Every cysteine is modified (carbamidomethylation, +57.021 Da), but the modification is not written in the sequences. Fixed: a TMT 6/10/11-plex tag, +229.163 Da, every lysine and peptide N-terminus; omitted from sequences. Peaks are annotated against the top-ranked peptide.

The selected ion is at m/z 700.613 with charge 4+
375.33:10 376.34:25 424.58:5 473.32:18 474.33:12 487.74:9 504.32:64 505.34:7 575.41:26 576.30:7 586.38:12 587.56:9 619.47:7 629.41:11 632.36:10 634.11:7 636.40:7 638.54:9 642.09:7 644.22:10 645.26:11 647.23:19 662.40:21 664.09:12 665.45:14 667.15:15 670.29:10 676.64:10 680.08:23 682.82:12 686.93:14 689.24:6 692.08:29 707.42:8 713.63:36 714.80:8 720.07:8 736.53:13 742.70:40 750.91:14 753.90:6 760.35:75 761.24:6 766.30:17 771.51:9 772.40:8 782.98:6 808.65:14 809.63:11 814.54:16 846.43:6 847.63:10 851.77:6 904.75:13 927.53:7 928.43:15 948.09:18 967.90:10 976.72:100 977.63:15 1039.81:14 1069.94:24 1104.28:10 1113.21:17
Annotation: 376.34 y1+ +K, 504.32 y2+ +Q, 575.41 y3+ +A, 662.40 y4+ +S, 753.90 y12++, 808.65 y17+++, 782.98 b9++, 847.63 b10++ +E, 904.75 b11++ +N, 948.09 b12++ +S, 976.72 b13++ +G, 1113.21 b15++ +WS, 814.54 b3-NH3+, 1104.28 b15-H2O++, 505.34 y2+ isotope, 576.30 y3+ isotope
Call: M(ox)KPWFEVGDENSGWSAQK
Certainty: near certain, 99%
Not ruled out: nothing close
Molecular formula: C118[13C]12H194N27[15N]3O36S
Calculated mass: 2798.4306 Da
Backbone bonds with an ion: 11 of 17

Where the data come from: The biological source of the sample is Homo sapiens. Conditions of this sample: fraction: 18. Digestion protease: trypsin. Spectra from Orbitrap Fusion Lumos, fragmentation method CID. Fragment masses are of low resolution, good to about 0.5 m/z.